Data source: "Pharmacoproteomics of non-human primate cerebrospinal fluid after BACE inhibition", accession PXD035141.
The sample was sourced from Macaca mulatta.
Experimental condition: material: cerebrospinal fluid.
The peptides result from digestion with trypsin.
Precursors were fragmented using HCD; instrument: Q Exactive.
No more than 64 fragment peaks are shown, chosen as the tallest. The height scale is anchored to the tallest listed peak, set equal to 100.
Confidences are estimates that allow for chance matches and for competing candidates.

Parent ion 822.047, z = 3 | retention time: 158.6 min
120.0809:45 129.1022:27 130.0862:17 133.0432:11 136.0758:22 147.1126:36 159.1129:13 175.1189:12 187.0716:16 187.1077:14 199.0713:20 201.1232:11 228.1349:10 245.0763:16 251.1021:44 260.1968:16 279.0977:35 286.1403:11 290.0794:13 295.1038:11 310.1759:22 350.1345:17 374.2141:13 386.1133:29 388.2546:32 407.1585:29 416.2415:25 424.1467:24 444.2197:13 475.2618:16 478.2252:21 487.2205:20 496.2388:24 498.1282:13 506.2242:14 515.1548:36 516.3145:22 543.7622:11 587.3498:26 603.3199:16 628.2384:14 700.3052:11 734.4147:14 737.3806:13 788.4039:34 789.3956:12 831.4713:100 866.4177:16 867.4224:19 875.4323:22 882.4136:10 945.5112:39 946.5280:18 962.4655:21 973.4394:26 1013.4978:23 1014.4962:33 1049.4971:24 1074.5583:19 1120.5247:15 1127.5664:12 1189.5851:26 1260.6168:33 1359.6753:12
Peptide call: DYAGVFSDAGLTFASSSGQQTAQR
Confidence in the match: secure
Runners-up: none
Calculated monoisotopic mass: 2463.1302 Da
Bond coverage: 13 of 23
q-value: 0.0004
Order not fixed by the main ion series: D1-Y2, F6-F13, G18-Q19, A22-Q23
Peak labels: 120.0809 is immonium F, 136.0758 is immonium Y, 175.1189 is y(1), 228.1349 is int. AGV, 251.1021 is a(2), 279.0977 is b(2), 350.1345 is b(3), 374.2141 is y(3), 407.1585 is b(4), 475.2618 is y(4), 506.2242 is b(5), 603.3199 is y(5), 788.4039 is y(7), 875.4323 is y(8), 962.4655 is y(9), 1049.4971 is y(10), 1120.5247 is y(11)